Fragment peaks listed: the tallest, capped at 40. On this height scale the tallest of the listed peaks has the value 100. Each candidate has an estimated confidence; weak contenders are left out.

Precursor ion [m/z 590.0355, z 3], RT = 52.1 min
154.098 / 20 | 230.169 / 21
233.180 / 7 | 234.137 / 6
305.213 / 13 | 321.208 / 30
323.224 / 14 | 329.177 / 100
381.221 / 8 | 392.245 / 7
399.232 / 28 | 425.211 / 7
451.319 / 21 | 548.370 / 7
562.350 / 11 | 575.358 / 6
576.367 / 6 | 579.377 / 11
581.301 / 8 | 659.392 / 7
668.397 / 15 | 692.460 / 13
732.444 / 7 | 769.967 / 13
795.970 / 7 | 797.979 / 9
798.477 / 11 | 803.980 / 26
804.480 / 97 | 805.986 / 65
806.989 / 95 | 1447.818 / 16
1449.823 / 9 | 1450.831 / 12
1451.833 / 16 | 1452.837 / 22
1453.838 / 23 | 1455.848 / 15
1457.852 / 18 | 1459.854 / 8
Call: [TMTpro]-SVASRATVLQK[TMTpro]
Probability correct: 90%
Mods: a TMTpro tag on the N-terminus and a TMTpro tag on K11; Calculated monoisotopic mass: 1767.0864 Da; Cleavages seen: 5 of 10; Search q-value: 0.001; Observed mass: 1767.085 Da; Order not shown by the fragments: V2-A3, S4-V8
Explained peaks: 305.213 intact tag, 392.245 b1, 451.319 y1, 562.350 b3, 579.377 y2, 659.392 b10++, 692.460 y3

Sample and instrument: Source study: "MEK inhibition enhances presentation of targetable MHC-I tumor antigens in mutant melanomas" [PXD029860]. The analysed material came from Homo sapiens. Recorded for this sample: strain: SK-MEL-28; material: melanoma cells. Cleavage enzyme: trypsin. Instrument used: Orbitrap Exploris 480. Fragmentation used: HCD.